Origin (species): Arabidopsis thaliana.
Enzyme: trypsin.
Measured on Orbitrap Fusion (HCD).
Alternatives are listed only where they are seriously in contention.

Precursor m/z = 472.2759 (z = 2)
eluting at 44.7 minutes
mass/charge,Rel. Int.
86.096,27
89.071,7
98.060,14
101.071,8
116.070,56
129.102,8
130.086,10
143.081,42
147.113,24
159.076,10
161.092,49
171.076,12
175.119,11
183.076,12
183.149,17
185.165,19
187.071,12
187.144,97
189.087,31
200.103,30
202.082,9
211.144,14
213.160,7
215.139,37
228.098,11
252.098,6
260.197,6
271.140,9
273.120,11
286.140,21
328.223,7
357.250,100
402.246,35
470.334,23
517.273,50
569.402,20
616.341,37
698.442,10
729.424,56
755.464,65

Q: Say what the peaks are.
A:
147.113,y(1)
260.197,y(2)
357.250,y(3)
470.334,y(4)
569.402,y(5)
698.442,y(6)
755.464,y(7)
189.087,b(2)
129.102,y(1)-H2O
130.086,y(1)-NH3
171.076,b(2)-H2O
228.098,b(3)-H2O
161.092,a(2)
286.140,GEV internal
86.096,imm(L/I)

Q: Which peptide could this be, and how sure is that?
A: STGEVLPIK
Match confidence: near certain, 99%

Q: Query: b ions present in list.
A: b2.

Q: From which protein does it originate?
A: Photosystem I reaction center subunit VI-1, chloroplastic (PSAH1, Q9SUI7), residues 122 to 130.

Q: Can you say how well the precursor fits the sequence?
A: Using the theoretical m/z of 472.2766, one obtains an error of -1.4 ppm.

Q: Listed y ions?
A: y1, y2, y3, y4, y5, y6 and y7.